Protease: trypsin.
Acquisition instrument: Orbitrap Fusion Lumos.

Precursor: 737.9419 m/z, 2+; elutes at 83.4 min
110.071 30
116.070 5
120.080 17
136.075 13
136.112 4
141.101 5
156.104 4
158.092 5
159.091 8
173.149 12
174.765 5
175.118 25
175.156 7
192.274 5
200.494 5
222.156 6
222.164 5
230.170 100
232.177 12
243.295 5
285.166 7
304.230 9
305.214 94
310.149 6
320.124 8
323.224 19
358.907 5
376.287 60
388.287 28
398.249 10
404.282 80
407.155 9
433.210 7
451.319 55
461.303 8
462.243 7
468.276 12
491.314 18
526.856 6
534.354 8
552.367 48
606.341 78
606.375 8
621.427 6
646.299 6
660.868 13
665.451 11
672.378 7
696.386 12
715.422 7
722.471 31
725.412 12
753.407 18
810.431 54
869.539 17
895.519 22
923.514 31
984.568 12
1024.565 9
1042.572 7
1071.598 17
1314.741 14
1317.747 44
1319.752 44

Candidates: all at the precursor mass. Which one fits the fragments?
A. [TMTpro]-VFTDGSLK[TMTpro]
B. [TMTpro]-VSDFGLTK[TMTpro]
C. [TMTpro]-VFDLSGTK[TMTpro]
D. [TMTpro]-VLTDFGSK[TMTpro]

B, that is, [TMTpro]-VSDFGLTK[TMTpro].

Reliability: confident, 99%
Assignments: y1 = 451.319, y2 = 552.367, y3 = 665.451, y4 = 722.471, y5 = 869.539, y6 = 984.568, y7 = 1071.598, b1 = 404.282, b2 = 491.314, b3 = 606.341, b4 = 753.407, b5 = 810.431, b6 = 923.514, b7 = 1024.565, y2-H2O = 534.354, a1 = 376.287, a4 = 725.412, a6 = 895.519, internal-DFG = 320.124, internal-SDFG = 407.155, internal-DFGL = 433.210, immonium F = 120.080, tag ion = 305.214